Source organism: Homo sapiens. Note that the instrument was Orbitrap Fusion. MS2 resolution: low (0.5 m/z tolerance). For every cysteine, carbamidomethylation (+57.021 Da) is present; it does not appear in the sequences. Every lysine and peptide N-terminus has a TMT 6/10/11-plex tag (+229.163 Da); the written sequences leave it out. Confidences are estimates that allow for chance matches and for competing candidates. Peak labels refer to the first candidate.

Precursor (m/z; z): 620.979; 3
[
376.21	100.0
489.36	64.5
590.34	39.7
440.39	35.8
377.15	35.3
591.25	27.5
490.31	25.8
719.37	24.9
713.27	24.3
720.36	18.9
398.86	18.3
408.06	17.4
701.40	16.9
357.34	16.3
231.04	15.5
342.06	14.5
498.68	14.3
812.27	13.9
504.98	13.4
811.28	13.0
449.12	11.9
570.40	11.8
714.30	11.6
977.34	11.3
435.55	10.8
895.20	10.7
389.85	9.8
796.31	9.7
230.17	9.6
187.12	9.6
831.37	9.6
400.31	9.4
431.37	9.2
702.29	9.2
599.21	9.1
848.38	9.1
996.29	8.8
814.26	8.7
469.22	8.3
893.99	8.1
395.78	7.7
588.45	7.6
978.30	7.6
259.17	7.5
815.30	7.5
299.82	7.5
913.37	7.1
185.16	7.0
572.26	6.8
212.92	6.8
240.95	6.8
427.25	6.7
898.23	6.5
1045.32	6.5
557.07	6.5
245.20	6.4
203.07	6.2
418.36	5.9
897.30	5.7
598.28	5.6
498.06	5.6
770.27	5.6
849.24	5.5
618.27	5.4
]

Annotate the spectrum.
376.21 y1, 489.36 y2, 245.20 y2++, 590.34 y3, 719.37 y4, 848.38 y5, 400.31 b2, 811.28 b5, 701.40 y4-H2O, 831.37 y5-NH3, 469.22 b3-H3PO4, 598.28 b4-H3PO4, 713.27 b5-H3PO4, 814.26 b6-H3PO4, 259.17 a1, 377.15 y1 13C, 490.31 y2 13C, 702.29 y4-H2O 13C, 714.30 b5-H3PO4 13C, 849.24 y5 13C

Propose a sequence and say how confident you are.
GLS(ph)EDTTEETLK
Probability: 0.99

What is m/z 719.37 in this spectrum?
m/z 719.37, ion y4, the last 4 residues (ETLK), charge 1+.